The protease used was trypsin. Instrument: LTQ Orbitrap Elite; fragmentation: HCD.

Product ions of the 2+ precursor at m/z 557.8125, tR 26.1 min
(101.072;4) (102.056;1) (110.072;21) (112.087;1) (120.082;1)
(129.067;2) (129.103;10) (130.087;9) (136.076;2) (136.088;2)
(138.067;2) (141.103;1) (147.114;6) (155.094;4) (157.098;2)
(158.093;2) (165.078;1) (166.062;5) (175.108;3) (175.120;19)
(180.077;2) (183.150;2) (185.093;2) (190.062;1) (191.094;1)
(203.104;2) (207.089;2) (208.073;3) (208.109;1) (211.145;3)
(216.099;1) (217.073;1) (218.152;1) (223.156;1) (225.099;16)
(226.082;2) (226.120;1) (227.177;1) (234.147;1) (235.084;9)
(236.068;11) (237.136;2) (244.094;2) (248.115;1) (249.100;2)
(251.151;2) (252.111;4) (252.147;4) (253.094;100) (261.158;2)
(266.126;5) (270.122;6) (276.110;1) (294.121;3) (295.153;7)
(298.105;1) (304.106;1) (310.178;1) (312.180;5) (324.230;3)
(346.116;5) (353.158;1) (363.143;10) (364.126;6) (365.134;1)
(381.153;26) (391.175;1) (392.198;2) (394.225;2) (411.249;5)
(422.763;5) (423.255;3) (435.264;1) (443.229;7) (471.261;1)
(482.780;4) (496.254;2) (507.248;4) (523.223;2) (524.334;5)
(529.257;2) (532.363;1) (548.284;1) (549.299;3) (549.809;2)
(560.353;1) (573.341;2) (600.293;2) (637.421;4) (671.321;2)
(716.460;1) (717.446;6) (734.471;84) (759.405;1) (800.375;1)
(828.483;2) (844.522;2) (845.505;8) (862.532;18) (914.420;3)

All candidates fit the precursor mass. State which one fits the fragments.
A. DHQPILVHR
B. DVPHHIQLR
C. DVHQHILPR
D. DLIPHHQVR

Choice A (DHQPILVHR).

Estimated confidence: almost certain
Peak assignments: 101.072 = imm(Q) | 110.072 = imm(H) | 112.087 = imm(R-17) | 158.093 = y1-17 | 175.120 = y1 | 183.150 = internal PI-28 | 211.145 = internal PI | 225.099 = a2 | 226.120 = internal QP | 227.177 = internal IL | 235.084 = b2-18 | 237.136 = internal VH | 253.094 = b2 | 266.126 = internal HQ | 295.153 = y2-17 | 312.180 = y2 | 324.230 = internal PIL | 353.158 = a3 | 363.143 = b3-18 | 364.126 = b3-17 | 381.153 = b3 | 394.225 = y3-17 | 411.249 = y3 | 423.255 = y7-17^2+ | 524.334 = y4 | 549.299 = parent-17^2+ | 637.421 = y5 | 717.446 = y6-17 | 734.471 = y6 | 845.505 = y7-17 | 862.532 = y7